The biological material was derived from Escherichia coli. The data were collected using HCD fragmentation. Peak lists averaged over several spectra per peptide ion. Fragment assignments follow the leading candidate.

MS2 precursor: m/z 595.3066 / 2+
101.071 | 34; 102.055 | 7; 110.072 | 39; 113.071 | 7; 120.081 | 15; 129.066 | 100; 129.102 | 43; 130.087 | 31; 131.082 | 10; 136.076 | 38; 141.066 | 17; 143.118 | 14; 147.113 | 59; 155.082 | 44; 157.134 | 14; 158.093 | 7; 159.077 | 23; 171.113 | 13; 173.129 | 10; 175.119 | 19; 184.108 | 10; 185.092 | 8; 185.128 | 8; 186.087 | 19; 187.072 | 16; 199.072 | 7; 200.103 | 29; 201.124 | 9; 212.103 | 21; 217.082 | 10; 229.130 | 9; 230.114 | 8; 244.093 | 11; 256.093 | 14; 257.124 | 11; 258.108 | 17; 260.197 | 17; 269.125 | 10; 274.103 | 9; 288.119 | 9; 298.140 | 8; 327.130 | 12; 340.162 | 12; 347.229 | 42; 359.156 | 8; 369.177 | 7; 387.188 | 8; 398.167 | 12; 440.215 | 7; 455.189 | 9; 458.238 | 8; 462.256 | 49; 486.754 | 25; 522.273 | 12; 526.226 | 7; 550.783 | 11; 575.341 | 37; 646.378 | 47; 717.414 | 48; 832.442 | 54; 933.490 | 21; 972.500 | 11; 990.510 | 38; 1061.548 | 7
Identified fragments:
ion	m/z
y1	147.113
y2	260.197
y3	347.229
y4	462.256
y5	575.341
y6	646.378
y7	717.414
y8	832.442
y9	933.490
y10	990.510
y11	1061.548
b2	129.066
b3	200.103
b4	257.124
y1-H2O	129.102
y1-NH3	130.087
y9-H2O 2+	458.238
y10-H2O	972.500
y10-H2O 2+	486.754
y11-H2O 2+	522.273
y12-H2O 2+	550.783
b5-H2O	340.162
b6-H2O	455.189
b7-H2O	526.226
a2	101.071
a4	229.130
internal-GT-CO	131.082
internal-GT-H2O	141.066
internal-AI-CO	157.134
internal-GT	159.077
internal-SL-CO	173.129
internal-AI	185.128
internal-GAG	186.087
internal-DA	187.072
internal-TD-H2O	199.072
internal-SL	201.124
internal-AGT-H2O	212.103
internal-TD	217.082
internal-AGT	230.114
internal-GTD-H2O	256.093
internal-DAA	258.108
internal-GTD	274.103
internal-TDA	288.119
internal-TDAA	359.156
internal-AIDS	387.188
Candidate: AGAGTDAAIDSLK
Probability: 99%
Not ruled out: n/a
Elemental formula: C49H84N14O20 | Intensity explained: 78% | Cleavages seen: 11 of 12 | From protein: 6-phosphogluconate dehydrogenase, decarboxylating (gnd, P00350) | Organism: Escherichia coli